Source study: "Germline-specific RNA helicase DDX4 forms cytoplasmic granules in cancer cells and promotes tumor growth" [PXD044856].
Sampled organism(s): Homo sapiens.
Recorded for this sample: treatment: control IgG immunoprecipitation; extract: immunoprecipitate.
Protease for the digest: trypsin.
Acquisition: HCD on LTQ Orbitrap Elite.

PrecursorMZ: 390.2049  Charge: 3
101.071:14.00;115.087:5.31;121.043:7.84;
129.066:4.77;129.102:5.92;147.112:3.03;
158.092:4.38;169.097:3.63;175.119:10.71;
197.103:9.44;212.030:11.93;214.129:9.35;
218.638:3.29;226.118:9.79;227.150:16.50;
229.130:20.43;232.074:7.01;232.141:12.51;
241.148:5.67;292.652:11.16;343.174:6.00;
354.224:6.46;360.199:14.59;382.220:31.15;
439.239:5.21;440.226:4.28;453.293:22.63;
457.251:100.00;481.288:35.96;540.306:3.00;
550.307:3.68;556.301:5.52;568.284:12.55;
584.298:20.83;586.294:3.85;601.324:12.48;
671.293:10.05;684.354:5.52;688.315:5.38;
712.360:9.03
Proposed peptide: GRPAVCQPQGR - firm, 99%
Modified residues: none
Molecular formula: C47H81N19O14S
Monoisotopic mass: 1167.5931 Da
Precursor error: -0.2 ppm
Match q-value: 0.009
Precursor neutral mass: 1167.593 Da
Order taken from the database: G1-R2, P3-A4
Ion assignments:
ion	m/z
y1	175.119
y2	232.141
y3	360.199
y4	457.251
y4^2	229.130
y6	688.315
b2	214.129
b4	382.220
b5	481.288
b5^2	241.148
b6	584.298
b6^2	292.652
b7	712.360
y1-NH3	158.092
y3-NH3	343.174
y4-H2O	439.239
y4-NH3	440.226
y5-NH3	568.284
y6-NH3	671.293
b2-NH3	197.103
a4	354.224
a5	453.293
a6	556.301
internal PA	169.097
internal QP	226.118
internal CQ	232.074
imm. Q	101.071